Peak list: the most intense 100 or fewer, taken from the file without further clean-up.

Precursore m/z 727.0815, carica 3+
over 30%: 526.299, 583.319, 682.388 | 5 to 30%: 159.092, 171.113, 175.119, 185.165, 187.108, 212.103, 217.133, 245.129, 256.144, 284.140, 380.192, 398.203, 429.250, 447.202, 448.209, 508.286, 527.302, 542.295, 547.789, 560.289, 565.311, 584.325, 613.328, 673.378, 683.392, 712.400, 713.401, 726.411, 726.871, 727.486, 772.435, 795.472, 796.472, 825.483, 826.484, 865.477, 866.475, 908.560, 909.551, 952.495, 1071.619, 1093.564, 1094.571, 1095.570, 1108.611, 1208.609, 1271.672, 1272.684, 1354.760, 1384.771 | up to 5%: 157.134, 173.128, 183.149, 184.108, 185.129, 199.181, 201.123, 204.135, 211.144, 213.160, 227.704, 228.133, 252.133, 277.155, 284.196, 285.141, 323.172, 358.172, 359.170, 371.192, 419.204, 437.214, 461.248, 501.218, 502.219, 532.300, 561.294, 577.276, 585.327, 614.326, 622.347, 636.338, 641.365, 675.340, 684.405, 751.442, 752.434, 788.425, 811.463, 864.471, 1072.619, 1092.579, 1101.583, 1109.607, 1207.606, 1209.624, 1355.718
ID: GGKDALAVLPWYLIVGPPGAGK
Probability correct: 0.99
Next best: none found
Mods: none; Matched intensity: 71%; Source protein: Type VI secretion protein IcmF (MXAN_4804, Q1D308); Location: 104-125; Taxon: Myxococcus xanthus
Peak annotations:
internal AL-CO 157.134
imm. W 159.092
internal AV 171.113
internal LP-CO 183.149
internal AL 185.129
internal VL-CO 185.165
y2-NH3+ 187.108
y2+ 204.135
internal LP 211.144
internal VL 213.160
internal GPP 252.133
internal PW-CO 256.144
internal YL 277.155
internal PW 284.140
internal LAV 284.196
internal PW M+1 285.141
internal PPGA 323.172
b4+ 358.172
internal DALA 371.192
internal PPGAG 380.192
y5+ 429.250
internal PWY 447.202
internal PWY M+1 448.209
y6+ 526.299
y6+ M+1 527.302
b6+ 542.295
internal LPWY 560.289
internal LPWY M+1 561.294
y7+ 583.319
y7+ M+1 584.325
y7+ M+2 585.327
b7+ 613.328
b7+ M+1 614.326
b12++ 636.338
y8+ 682.388
y8+ M+1 683.392
a8+ 684.405
b8+ 712.400
b8+ M+1 713.401
internal PWYLIV 772.435
y9+ 795.472
y9+ M+1 796.472
b9+ 825.483
b9+ M+1 826.484
y10+ 908.560
y11+ 1071.619
y11+ M+1 1072.619
b11+ 1108.611
b11+ M+1 1109.607
b12+ 1271.672
b12+ M+1 1272.684
y13+ 1354.760
b13+ 1384.771

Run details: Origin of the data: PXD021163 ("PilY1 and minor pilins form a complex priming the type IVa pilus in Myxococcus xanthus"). Species of origin: Myxococcus xanthus DK 1622. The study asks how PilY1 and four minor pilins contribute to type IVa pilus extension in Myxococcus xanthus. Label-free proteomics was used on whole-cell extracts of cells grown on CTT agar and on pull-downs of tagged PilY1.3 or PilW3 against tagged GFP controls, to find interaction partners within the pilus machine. enzyme=trypsin. Spectra from Q Exactive.